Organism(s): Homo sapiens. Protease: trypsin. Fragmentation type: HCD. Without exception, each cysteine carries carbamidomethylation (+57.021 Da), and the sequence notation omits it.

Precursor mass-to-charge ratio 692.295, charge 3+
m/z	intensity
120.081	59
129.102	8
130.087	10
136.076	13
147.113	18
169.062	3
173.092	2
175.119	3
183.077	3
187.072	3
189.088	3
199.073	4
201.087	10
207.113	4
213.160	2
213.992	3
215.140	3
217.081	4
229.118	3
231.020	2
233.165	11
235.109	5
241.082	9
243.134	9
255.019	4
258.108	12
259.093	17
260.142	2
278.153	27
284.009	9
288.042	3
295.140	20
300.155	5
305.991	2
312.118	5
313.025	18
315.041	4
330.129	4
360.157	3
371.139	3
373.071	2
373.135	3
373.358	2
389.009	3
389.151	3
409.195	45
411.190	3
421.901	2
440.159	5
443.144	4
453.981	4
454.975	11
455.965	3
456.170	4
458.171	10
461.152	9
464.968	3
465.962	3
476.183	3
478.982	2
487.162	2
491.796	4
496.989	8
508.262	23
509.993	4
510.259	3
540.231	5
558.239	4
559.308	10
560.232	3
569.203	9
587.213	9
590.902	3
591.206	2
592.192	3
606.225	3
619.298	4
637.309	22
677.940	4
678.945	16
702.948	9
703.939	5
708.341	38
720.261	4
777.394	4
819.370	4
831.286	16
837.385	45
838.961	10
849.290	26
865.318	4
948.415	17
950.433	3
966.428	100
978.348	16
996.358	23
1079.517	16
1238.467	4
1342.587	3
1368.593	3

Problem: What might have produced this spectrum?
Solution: EGAMSEEDFIEEAEVMMK (prob. 99%)

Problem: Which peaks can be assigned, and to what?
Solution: 147.113 -> y1 | 278.153 -> y2 | 409.195 -> y3 | 508.262 -> y4 | 637.309 -> y5 | 708.341 -> y6 | 837.385 -> y7 | 966.428 -> y8 | 1079.517 -> y9 | 187.072 -> b2 | 258.108 -> b3 | 389.151 -> b4 | 476.183 -> b5 | 849.290 -> b8 | 996.358 -> b9 | 129.102 -> y1-H2O | 130.087 -> y1-NH3 | 260.142 -> y2-H2O | 619.298 -> y5-H2O | 819.370 -> y7-H2O | 948.415 -> y8-H2O | 169.062 -> b2-H2O | 371.139 -> b4-H2O | 458.171 -> b5-H2O | 587.213 -> b6-H2O | 831.286 -> b8-H2O | 978.348 -> b9-H2O | 173.092 -> int. EA-CO | 183.077 -> int. EA-H2O | 189.088 -> int. SE-CO | 199.073 -> int. SE-H2O | 201.087 -> int. EA | 215.140 -> int. IE-CO | 217.081 -> int. SE | 229.118 -> int. EV | 241.082 -> int. EE-H2O | 243.134 -> int. IE | 259.093 -> int. EE | 300.155 -> int. AEV | 312.118 -> int. EEA-H2O | 330.129 -> int. EEA | 360.157 -> int. EVM | 461.152 -> int. SEED | 120.081 -> imm(F)

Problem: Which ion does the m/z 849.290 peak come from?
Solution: m/z 849.290 is b8: the first 8 residues (EGAMSEED), charge 1+.

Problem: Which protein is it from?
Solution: Tyrosine-protein kinase ITK/TSK (ITK, Q08881), residues 395 to 412.